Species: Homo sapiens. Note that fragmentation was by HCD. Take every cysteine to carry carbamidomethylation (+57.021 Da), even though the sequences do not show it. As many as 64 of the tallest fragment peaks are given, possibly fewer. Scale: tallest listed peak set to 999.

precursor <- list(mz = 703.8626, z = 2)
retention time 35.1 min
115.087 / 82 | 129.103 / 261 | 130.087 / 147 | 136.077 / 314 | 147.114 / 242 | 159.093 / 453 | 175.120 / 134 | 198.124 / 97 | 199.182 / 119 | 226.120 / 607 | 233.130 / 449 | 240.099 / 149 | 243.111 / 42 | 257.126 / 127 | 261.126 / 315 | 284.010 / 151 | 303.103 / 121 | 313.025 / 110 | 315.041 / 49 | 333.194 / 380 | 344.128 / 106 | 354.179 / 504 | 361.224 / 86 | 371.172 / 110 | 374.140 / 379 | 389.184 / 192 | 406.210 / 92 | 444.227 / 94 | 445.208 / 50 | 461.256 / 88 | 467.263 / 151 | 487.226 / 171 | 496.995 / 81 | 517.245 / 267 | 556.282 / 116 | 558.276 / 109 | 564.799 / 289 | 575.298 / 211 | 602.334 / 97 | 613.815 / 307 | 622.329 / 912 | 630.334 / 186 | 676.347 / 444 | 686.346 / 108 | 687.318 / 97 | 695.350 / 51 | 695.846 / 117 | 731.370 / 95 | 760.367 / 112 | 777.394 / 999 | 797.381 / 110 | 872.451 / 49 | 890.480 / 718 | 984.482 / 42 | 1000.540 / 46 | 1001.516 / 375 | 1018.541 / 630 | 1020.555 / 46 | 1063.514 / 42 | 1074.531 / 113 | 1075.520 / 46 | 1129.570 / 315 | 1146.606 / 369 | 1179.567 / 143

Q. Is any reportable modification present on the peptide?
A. No, none to report.

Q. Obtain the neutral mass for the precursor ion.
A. 1405.711 Da, where the mass equals 2 times (m/z − 1.00728).

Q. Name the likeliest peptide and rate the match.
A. YPQQITTNQWK [99%]

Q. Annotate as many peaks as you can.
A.
147.114  y1
333.194  y2
461.256  y3
575.298  y4
676.347  y5
777.394  y6
890.480  y7
1018.541  y8
1146.606  y9
622.329  y10++
261.126  b2
389.184  b3
517.245  b4
630.334  b5
1074.531  b9
129.103  y1-H2O
130.087  y1-NH3
444.227  y3-NH3
558.276  y4-NH3
760.367  y6-NH3
1001.516  y8-NH3
1129.570  y9-NH3
564.799  y9-H2O++
613.815  y10-NH3++
371.172  b3-H2O
233.130  a2
602.334  a5
695.350  precursor-NH3++
198.124  internal-PQ-CO
226.120  internal-PQ
243.111  internal-NQ
257.126  internal-QQ
354.179  internal-PQQ
445.208  internal-TTNQ
467.263  internal-PQQI
136.077  immonium Y
159.093  immonium W

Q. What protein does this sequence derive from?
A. tRNA wybutosine-synthesizing protein 2 homolog (TRMT12, Q53H54), residues 362 to 372.